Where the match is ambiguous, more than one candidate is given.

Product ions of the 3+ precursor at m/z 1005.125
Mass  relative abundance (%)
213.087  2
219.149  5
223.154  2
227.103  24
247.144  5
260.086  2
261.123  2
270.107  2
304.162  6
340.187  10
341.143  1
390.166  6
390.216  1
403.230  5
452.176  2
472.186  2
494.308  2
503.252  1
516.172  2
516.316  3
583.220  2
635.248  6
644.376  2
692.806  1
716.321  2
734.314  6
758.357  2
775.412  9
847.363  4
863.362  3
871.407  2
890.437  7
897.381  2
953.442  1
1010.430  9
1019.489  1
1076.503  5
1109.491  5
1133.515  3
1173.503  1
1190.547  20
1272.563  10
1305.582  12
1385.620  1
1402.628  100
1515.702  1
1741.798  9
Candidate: FVEPDGAMYVYPELPDGGGEDMQLVER (0.99)
PTMs: none
Calculated mass: 3012.3521 Da
Backbone bonds with an ion: 19 of 26
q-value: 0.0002
Neutral mass: 3012.353 Da
Labelled peaks: 304.16 (y2), 403.23 (y3), 516.32 (y4), 644.38 (y5), 775.41 (y6), 890.44 (y7), 1019.49 (y8), 1076.50 (y9), 1133.52 (y10), 1190.55 (y11), 1305.58 (y12), 1402.63 (y13), 1515.70 (y14), 758.36 (y14²⁺), 1741.80 (y16), 871.41 (y16²⁺), 247.14 (b2), 716.32 (b7), 847.36 (b8), 1010.43 (b9), 1109.49 (b10), 1272.56 (b11), 1173.50 (y11-NH3), 1385.62 (y13-NH3), 692.81 (y13-H2O²⁺), 219.15 (a2), 213.09 (internal-PD), 227.10 (internal-EP), 261.12 (internal-YP), 270.11 (internal-PDG), 340.19 (internal-PEL), 341.14 (internal-PDGA), 390.17 (internal-YPE), 472.19 (internal-PDGAM), 503.25 (internal-YPEL), 635.25 (internal-PDGAMY)

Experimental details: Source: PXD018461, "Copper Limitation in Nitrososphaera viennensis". The material is from Nitrososphaera viennensis EN76. Conditions of this sample: strain: EN76; material: cells; treatment: copper limitation (TETA chelator); time: 13 days; extract: TRIzol protein extract. Protein cleavage by trypsin. The measurements were made on Q Exactive Plus. Fragment m/z values are singly charged equivalents where a charge could be assigned, and as recorded otherwise.